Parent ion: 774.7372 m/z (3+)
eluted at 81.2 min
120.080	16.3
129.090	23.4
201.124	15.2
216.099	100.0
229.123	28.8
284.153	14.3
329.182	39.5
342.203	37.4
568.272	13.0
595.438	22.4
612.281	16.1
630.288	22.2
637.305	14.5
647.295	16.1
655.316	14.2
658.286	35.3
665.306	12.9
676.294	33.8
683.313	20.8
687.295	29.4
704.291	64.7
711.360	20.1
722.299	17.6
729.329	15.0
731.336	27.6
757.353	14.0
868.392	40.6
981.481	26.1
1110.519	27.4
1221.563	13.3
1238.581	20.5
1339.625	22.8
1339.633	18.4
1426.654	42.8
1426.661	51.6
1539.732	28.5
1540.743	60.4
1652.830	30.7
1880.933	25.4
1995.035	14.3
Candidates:
1) TNLLDLILSTQELHYETYR (99%)
Mods: none; Monoisotopic mass: 2321.1903 Da; Error: -0.2 ppm; Matched intensity: 47%; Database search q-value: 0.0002; Observed mass: 2321.190 Da; Order not shown by the fragments: T1-N2, D5-L6, E16-R19
Fragment assignments: 201.124 -> int. LS; 216.099 -> b2; 329.182 -> b3; 342.203 -> int. LLD; 568.272 -> y4; 731.336 -> y5; 868.392 -> y6; 981.481 -> y7; 1110.519 -> y8; 1221.563 -> y9-17; 1238.581 -> y9; 1339.625 -> y10; 1426.661 -> y11; 1539.732 -> y12; 1652.830 -> y13; 1880.933 -> y15

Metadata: The digest was prepared with trypsin.